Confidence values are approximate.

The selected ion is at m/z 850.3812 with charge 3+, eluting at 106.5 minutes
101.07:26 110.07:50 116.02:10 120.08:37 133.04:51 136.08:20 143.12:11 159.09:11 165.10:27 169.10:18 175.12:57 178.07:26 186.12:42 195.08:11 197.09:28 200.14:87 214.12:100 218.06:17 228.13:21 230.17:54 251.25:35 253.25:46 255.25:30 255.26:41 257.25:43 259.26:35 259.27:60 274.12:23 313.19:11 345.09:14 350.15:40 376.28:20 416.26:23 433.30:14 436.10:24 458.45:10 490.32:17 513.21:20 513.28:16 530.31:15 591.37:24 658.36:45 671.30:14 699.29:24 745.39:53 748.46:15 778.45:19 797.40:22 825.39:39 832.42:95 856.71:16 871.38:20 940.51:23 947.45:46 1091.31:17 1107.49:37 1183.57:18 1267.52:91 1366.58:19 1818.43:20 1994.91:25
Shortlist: {"VNVPDHYWTAVC(cam)C(cam)DSSGANGALR": "99%"}
Theoretical neutral mass: 2548.1223 Da
Explained intensity: 51%
Bond coverage: 13 of 22
Protein match: Uncharacterized protein (MGAL_10B079475, A0A8B6GZT6)
Protein positions: 229-251
Observed mass: 2548.122 Da
Fragment assignments:
101.07 26 none
110.07 50 imm H
116.02 10 none
120.08 37 none
133.04 51 imm C(cam)
136.08 20 imm Y
143.12 11 none
159.09 11 imm W
165.10 27 none
169.10 18 none
175.12 57 y1
178.07 26 none
186.12 42 a2
195.08 11 none
197.09 28 b2-NH3
200.14 87 none
214.12 100 b2
218.06 17 none
228.13 21 none
230.17 54 none
251.25 35 none
253.25 46 none
255.25 30 none
255.26 41 none
257.25 43 none
259.26 35 none
259.27 60 none
274.12 23 none
313.19 11 b3
345.09 14 none
350.15 40 int PDH
376.28 20 none
416.26 23 y4
433.30 14 none
436.10 24 int C(cam)C(cam)D
458.45 10 none
490.32 17 none
513.21 20 int PDHY
513.28 16 y5-NH3
530.31 15 y5
591.37 24 none
658.36 45 y7
671.30 14 none
699.29 24 int PDHYW
745.39 53 y8
748.46 15 none
778.45 19 none
797.40 22 a7
825.39 39 b7
832.42 95 y9
856.71 16 none
871.38 20 none
940.51 23 none
947.45 46 y10
1091.31 17 none
1107.49 37 y11
1183.57 18 none
1267.52 91 y12
1366.58 19 y13
1818.43 20 none
1994.91 25 none

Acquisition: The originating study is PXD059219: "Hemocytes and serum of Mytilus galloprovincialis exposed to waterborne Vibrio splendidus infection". Organism(s): Mytilus galloprovincialis. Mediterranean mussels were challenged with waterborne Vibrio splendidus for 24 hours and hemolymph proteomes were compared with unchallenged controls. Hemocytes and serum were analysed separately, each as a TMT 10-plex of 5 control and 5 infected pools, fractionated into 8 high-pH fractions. Conditions of this sample: run type: fraction series; material: hemocytes; tmt mix: 5 control and 5 Vibrio splendidus infected pools; fraction: high pH fraction 3. Peptides were generated by digestion with trypsin. Mass spectrometer: LTQ Orbitrap Elite.